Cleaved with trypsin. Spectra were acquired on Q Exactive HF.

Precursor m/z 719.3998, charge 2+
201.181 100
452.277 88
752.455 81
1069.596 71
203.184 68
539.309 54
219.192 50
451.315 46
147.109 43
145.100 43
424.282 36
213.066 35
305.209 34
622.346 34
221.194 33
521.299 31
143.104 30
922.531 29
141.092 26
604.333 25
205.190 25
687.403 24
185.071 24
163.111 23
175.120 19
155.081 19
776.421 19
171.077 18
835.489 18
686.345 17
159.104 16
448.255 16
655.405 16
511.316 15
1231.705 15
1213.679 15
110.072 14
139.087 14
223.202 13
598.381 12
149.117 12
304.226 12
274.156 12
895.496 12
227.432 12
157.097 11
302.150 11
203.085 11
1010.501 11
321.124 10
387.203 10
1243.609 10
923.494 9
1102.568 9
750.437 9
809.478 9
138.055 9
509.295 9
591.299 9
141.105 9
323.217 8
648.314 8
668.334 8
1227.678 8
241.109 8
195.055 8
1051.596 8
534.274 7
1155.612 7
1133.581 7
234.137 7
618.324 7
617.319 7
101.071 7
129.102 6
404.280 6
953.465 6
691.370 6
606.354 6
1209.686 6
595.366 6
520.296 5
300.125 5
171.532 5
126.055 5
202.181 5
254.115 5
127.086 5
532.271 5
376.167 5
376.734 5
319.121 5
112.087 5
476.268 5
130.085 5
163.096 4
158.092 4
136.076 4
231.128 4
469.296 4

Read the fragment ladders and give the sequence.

Precursor m/z 719.3998 at 2+ works out to 1436.785 Da neutral mass.

The y ions, taken from the C-terminus, build up from water plus a proton (19.018):
y1 451.315: +432.297 = K(+304.21)
y2 598.381: +147.066 = F
y3 655.405: +57.024 = G
y4 752.455: +97.050 = P
Beyond the last y ion, up to the whole peptide (MH+): 685.34 = a gap that this step does not resolve

In the b series, reading runs from the N-terminus and begins at a proton (1.007):
b1 452.277: +451.270 = F with the terminal +304.21
b2 539.309: +87.032 = S
b3 686.345: +147.036 = M(+15.99)

The sequence assigned to this spectrum is [+304.2054]-FSM[+15.9949]PGFK[+304.2054], and its computed mass is 1436.795 Da.

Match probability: 0.99
What each peak is: 451.315 y1, 598.381 y2, 655.405 y3, 752.455 y4, 376.734 y4++, 452.277 b1, 539.309 b2, 686.345 b3, 835.489 y5-CH4SO, 521.299 b2-H2O, 622.346 b3-CH4SO, 668.334 b3-H2O, 776.421 b5-CH4SO, 424.282 a1, 511.316 a2, 687.403 prec-CH4SO++, 305.209 whole tag